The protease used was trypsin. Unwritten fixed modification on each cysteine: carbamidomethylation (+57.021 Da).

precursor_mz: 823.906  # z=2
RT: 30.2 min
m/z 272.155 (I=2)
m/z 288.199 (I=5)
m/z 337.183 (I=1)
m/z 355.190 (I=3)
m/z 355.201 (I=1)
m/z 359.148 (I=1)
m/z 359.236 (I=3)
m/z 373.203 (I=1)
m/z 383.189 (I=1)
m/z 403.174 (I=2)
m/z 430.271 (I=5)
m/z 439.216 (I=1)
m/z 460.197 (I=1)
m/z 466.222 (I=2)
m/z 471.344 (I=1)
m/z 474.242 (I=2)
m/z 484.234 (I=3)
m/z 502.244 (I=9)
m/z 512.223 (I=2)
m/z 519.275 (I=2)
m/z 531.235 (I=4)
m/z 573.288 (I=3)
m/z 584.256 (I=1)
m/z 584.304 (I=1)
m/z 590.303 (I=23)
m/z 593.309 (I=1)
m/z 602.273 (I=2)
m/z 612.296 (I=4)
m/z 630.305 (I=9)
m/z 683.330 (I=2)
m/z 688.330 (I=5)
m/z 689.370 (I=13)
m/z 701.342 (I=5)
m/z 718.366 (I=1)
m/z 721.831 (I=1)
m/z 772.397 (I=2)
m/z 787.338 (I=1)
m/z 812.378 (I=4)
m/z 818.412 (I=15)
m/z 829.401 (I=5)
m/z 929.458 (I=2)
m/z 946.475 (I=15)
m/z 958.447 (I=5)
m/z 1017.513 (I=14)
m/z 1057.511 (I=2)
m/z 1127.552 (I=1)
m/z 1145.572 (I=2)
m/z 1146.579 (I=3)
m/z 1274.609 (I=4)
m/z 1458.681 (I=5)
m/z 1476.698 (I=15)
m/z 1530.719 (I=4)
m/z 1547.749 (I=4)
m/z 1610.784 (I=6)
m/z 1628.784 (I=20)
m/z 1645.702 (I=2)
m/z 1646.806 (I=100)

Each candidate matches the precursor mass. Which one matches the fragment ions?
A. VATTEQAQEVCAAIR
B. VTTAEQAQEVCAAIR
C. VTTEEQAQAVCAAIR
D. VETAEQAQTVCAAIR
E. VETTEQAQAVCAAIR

The peptide is VATTEQAQEVCAAIR (A).

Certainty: secure
Ion assignments: 288.199 y2 | 359.236 y3 | 430.271 y4 | 590.303 y5 | 689.370 y6 | 818.412 y7 | 946.475 y8 | 1017.513 y9 | 1145.572 y10 | 573.288 y10^2+ | 1274.609 y11 | 688.330 y12^2+ | 1476.698 y13 | 1547.749 y14 | 272.155 b3 | 373.203 b4 | 502.244 b5 | 630.305 b6 | 701.342 b7 | 829.401 b8 | 958.447 b9 | 1057.511 b10 | 929.458 y8-NH3 | 1127.552 y10-H2O | 1458.681 y13-H2O | 1530.719 y14-NH3 | 355.201 b4-H2O | 484.234 b5-H2O | 612.296 b6-H2O | 683.330 b7-H2O | 812.378 b8-NH3 | 1646.806 precursor | 460.197 int(TTEQ) | 1146.579 y10 isotope